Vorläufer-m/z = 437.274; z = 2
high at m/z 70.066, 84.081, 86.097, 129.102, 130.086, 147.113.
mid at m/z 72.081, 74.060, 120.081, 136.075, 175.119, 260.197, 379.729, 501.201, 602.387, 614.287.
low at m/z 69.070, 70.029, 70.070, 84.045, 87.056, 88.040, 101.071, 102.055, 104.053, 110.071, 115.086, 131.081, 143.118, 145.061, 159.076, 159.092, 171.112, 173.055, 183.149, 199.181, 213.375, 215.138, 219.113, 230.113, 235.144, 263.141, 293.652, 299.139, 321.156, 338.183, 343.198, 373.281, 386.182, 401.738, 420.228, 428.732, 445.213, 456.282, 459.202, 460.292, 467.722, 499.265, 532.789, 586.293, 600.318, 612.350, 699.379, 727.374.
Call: TGITQLIK
Posterior probability: 99%
Mods: none
Share of listed intensity explained: 52%
Bonds covered: 5 of 7
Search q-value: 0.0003
Residues whose order the peaks leave open: T1-G2, T4-Q5
Marked peaks: a1+ at 74.060, imm(Q-NH3) at 84.045, imm(K-NH3) at 84.081, imm(L/I) at 86.097, imm(Q) at 101.071, y1-H2O+ at 129.102, y1-NH3+ at 130.086, a2+ at 131.081, y1+ at 147.113, b2+ at 159.076, y2+ at 260.197, int ITQ at 343.198, y3+ at 373.281, int ITQL at 456.282, y5+ at 602.387

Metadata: The sample comes from Maribacter sp. MAR_2009_72. Recorded for this sample: strain: MAR_2009_72 (DSM 29384); material: cells; medium: HaHa_100V with 0.3 g/L casamino acids; treatment: galactose; dose: 2 g/L; time: harvest at OD600 0.25. Digestion of the proteins employed trypsin. MS instrument: Q Exactive HF | fragmentation: HCD.